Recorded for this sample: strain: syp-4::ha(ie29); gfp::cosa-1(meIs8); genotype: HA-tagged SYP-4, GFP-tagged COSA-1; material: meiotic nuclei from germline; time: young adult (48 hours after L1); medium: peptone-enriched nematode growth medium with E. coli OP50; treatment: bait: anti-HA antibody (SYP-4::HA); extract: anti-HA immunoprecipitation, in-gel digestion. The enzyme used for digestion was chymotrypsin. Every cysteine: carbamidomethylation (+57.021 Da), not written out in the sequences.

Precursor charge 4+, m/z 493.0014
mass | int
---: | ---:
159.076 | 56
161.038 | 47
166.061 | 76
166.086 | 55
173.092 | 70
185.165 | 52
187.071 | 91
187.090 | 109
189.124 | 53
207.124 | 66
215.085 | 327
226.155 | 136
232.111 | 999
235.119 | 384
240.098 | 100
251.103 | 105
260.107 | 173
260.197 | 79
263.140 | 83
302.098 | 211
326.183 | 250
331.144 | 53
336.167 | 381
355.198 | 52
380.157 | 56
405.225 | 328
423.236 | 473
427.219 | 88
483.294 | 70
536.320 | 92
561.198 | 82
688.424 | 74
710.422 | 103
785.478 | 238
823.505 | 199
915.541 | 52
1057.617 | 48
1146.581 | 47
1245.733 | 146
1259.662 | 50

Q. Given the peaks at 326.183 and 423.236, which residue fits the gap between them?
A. The gap comes to 97.053. The residue that fits is proline (P), residue mass 97.053.

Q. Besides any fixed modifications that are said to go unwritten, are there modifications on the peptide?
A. No modifications to list.

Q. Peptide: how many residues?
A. Residue count: 17.

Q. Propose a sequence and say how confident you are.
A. CVADDYPKEKNLIPHGL
Match probability: 99%

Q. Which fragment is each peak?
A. 189.124: y2 | 326.183: y3 | 423.236: y4 | 536.320: y5 | 1245.733: y11 | 260.107: b2 | 331.144: b3 | 561.198: b5 | 405.225: y4-H2O | 232.111: a2 | 302.098: internal-ADD | 355.198: internal-PKE | 483.294: internal-PKEK | 710.422: internal-PKEKNL